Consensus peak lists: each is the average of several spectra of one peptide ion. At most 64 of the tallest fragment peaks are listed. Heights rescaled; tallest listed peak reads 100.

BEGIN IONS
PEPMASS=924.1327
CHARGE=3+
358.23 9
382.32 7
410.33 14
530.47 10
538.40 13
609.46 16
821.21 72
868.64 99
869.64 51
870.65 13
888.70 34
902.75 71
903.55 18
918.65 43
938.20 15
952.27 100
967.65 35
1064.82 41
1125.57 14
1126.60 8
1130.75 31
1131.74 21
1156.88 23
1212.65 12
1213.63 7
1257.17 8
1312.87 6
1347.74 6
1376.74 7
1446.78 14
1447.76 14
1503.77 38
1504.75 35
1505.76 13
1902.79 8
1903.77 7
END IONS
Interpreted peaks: 952.27 b(16)++; 868.64 y(8); 821.21 b(14)++; 902.75 b(15)++; 869.64 y(8) M+1; 1064.82 b(18)++; 1503.77 b(13); 1504.75 b(13) M+1; 967.65 y(9); 1130.75 y(10); 1156.88 b(20)++; 1131.74 y(10) M+1; 1447.76 b(12) M+1; 1125.57 b(9); 1446.78 b(12); 1212.65 b(10); 530.47 y(5); 1126.60 b(9) M+1; 1902.79 b(16); 1903.77 b(16) M+1; 1213.63 b(10) M+1; 1347.74 a(11)
Shortlist:
- EREFYLTGESYAGHYVPQLAQAIK (probable, 90%)
Mods: none; Formula: C127H188N32O38; Explained intensity: 77%; Cleavages seen: 10 of 23

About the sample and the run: Sampled organism(s): Zea mays. Method used for fragmentation: HCD. MS2 resolution: low (0.5 m/z tolerance).